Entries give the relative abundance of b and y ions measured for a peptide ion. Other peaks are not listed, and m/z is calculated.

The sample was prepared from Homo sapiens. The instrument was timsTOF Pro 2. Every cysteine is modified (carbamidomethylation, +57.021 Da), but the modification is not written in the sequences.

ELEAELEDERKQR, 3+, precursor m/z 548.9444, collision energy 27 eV
243.134 36 b2 / 358.712 25 y5^2+ / 372.177 6 b3 / 480.746 20 y7^2+ / 537.289 20 y8^2+ / 587.374 3 y4
601.810 51 y9^2+ / 637.328 100 y10^2+ / 685.340 15 b6 / 701.850 97 y11^2+ / 758.392 35 y12^2+

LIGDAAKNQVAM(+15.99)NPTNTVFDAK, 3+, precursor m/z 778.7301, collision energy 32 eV
218.150 23 y2 / 284.197 48 b3 / 399.224 53 b4 / 456.251 45 b9^2+ / 470.261 40 b5 / 480.245 50 y4
496.756 43 y9^2+ / 505.785 66 b10^2+ / 541.298 29 b6 / 541.304 91 b11^2+ / 553.777 67 y10^2+ / 579.314 42 y5
614.821 62 b12^2+ / 627.295 82 y11^2+ / 662.814 71 y12^2+ / 671.843 100 b13^2+ / 680.361 43 y6 / 712.348 38 y13^2+
720.369 61 b14^2+ / 776.377 34 y14^2+ / 783.436 7 b8 / 794.404 15 y7 / 827.914 49 b16^2+ / 833.399 45 y15^2+
895.452 22 y8 / 897.446 39 y16^2+ / 911.495 31 b9 / 927.973 52 b18^2+ / 932.965 24 y17^2+ / 968.483 44 y18^2+
992.505 76 y9 / 1001.507 18 b19^2+ / 1010.563 78 b10 / 1025.997 42 y19^2+ / 1054.507 40 y20^2+ / 1059.020 51 b20^2+
1081.600 16 b11 / 1106.548 38 y10 / 1111.050 57 y21^2+ / 1228.635 9 b12 / 1253.583 8 y11 / 1324.620 8 y12

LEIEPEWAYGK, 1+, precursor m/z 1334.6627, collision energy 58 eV
243.134 21 b2 / 624.314 36 y5 / 850.409 100 y7 / 897.435 43 b7 / 968.472 13 b8 / 1092.536 54 y9
1131.536 20 b9 / 1188.557 41 b10

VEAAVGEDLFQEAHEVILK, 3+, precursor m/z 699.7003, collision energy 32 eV
229.118 43 b2 / 300.155 64 b3 / 371.193 26 b4 / 373.281 35 y3 / 470.261 12 b5 / 472.349 30 y4
601.392 28 y5 / 607.332 32 y10^2+ / 663.874 34 y11^2+ / 721.388 30 y12^2+ / 738.451 12 y6 / 785.909 62 y13^2+
809.488 15 y7 / 814.420 35 y14^2+ / 862.910 12 b16^2+ / 863.954 40 y15^2+ / 899.473 49 y16^2+ / 934.991 100 y17^2+
938.531 40 y8 / 999.513 82 y18^2+ / 1031.504 12 b10 / 1066.589 6 y9 / 1213.658 22 y10 / 1326.742 19 y11

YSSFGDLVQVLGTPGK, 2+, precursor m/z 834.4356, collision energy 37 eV
301.187 100 y3 / 402.235 35 y4 / 459.256 92 y5 / 485.203 42 b4 / 542.225 28 b5 / 572.340 62 y6
657.251 15 b6 / 671.409 21 y7 / 770.336 35 b7 / 799.467 76 y8 / 869.404 62 b8 / 898.536 36 y9
997.463 31 b9 / 1011.620 73 y10 / 1096.531 29 b10 / 1126.647 12 y11 / 1183.668 27 y12 / 1209.615 6 b11
1266.636 15 b12 / 1330.737 19 y13 / 1367.684 24 b13 / 1417.769 35 y14

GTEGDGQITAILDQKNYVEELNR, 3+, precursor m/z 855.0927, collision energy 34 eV
402.246 100 y3 / 460.167 55 b5 / 517.189 54 b6 / 531.289 7 y4 / 645.247 24 b7 / 646.833 30 y10^2+
660.331 35 y5 / 704.347 7 y11^2+ / 758.332 39 b8 / 759.400 65 y6 / 760.889 64 y12^2+ / 817.431 19 y13^2+
852.949 43 y14^2+ / 859.379 7 b9 / 902.939 58 b17^2+ / 903.473 72 y15^2+ / 922.463 39 y7 / 960.015 39 y16^2+
1024.045 20 y17^2+ / 1036.506 18 y8 / 1043.500 16 b11 / 1052.555 17 y18^2+ / 1110.069 46 y19^2+ / 1138.058 43 b21^2+
1138.579 71 y20^2+ / 1156.584 35 b12 / 1195.079 7 b22^2+ / 1203.101 31 y21^2+

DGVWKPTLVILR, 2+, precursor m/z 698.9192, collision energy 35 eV
272.124 6 b3 / 401.287 6 y3 / 458.203 7 b4 / 500.355 5 y4 / 586.298 6 b5 / 613.440 5 y5
683.351 4 b6 / 714.487 4 y6 / 784.399 5 b7 / 811.540 100 y7 / 897.483 3 b8 / 939.635 15 y8
1109.635 2 b10 / 1125.714 7 y9 / 1222.719 1 b11

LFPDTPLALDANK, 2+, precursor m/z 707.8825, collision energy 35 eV
261.156 13 y2 / 261.160 23 b2 / 332.193 10 y3 / 447.220 22 y4 / 560.304 18 y5 / 574.287 5 b5
631.341 21 y6 / 671.340 6 b6 / 744.425 18 y7 / 784.424 3 b7 / 841.478 100 y8 / 855.461 5 b8
942.525 46 y9 / 968.545 2 b9 / 1057.552 20 y10 / 1083.572 4 b10 / 1154.605 75 y11 / 1154.609 61 b11
1301.674 2 y12

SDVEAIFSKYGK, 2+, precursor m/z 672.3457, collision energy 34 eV
203.066 65 b2 / 302.135 9 b3 / 367.198 28 y3 / 431.177 88 b4 / 495.293 33 y4 / 502.214 50 b5
582.325 28 y5 / 615.298 10 b6 / 729.393 100 y6 / 762.367 34 b7 / 842.477 31 y7 / 849.399 7 b8
913.514 97 y8 / 1042.557 64 y9 / 1140.557 24 b10 / 1141.625 16 y10 / 1197.579 34 b11

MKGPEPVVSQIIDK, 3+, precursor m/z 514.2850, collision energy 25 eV
262.140 18 y2 / 320.660 23 b6^2+ / 352.203 18 y6^2+ / 370.194 43 b7^2+ / 375.224 53 y3 / 463.244 25 b9^2+
488.308 27 y4 / 543.260 24 b5 / 583.816 41 b11^2+ / 616.366 33 y5 / 640.312 15 b6 / 703.398 100 y6
705.404 12 y13^2+ / 739.381 45 b7 / 802.467 48 y7 / 838.449 11 b8 / 901.535 5 y8 / 998.588 26 y9
1053.540 5 b10

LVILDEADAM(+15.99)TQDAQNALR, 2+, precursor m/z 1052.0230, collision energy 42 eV
326.244 13 b3 / 359.240 42 y3 / 473.283 46 y4 / 683.397 57 b6 / 754.435 69 b7 / 787.406 32 y7
915.464 80 y8 / 940.499 100 b9 / 1234.584 39 y11 / 1349.611 49 y12 / 1420.649 21 y13

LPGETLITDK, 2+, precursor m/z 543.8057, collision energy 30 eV
363.187 44 y3 / 397.208 28 b4 / 476.271 38 y4 / 498.256 21 b5 / 589.356 38 y5 / 611.340 27 b6
690.403 32 y6 / 724.424 13 b7 / 819.446 32 y7 / 876.467 100 y8 / 940.499 13 b9 / 973.520 44 y9

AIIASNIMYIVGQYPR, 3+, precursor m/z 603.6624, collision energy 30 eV
298.213 24 b3 / 360.195 29 y6^2+ / 435.235 49 y3 / 456.282 20 b5 / 563.294 27 y4 / 563.789 22 y9^2+
570.325 29 b6 / 620.315 100 y5 / 620.331 41 y10^2+ / 683.409 88 b7 / 719.383 50 y6 / 720.869 5 y12^2+
812.929 27 y14^2+ / 814.449 44 b8 / 832.468 41 y7 / 977.512 42 b9 / 995.531 32 y8 / 1090.597 5 b10
1126.571 10 y9 / 1189.665 13 b11